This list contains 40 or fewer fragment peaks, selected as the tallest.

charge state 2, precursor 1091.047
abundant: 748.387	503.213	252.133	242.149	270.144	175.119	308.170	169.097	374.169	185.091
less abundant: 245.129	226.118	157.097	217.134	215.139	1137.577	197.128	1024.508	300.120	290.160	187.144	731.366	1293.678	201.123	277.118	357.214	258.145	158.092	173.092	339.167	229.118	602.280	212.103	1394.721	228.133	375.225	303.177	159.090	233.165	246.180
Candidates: {"TTDSPATLTGVIFEPFEEVK": 0.90}
Modified residues: none
Formula: C99H153N21O34
Matched intensity: 49%
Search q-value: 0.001
Observed mass: 2180.079 Da
Specificity: one end was not made by the enzyme
Stretches of unproven order: T1-L8, G10-V11, F13-E14, P15-E17, V19-K20
Assigned peaks: b2-H2O = 185.091 | y2 = 246.180 | int. PAT-H2O = 252.133 | int. TGV = 258.145 | int. PAT = 270.144 | b3-H2O = 300.120 | y3-H2O = 357.214 | int. FEP = 374.169 | y3 = 375.225 | int. EPFE = 503.213 | int. PFEEV = 602.280 | y6-NH3 = 731.366 | y6 = 748.387 | y8 = 1024.508 | y9 = 1137.577 | y11 = 1293.678 | y12 = 1394.721

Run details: Proteins were cut into peptides with trypsin. The fragments were produced by HCD.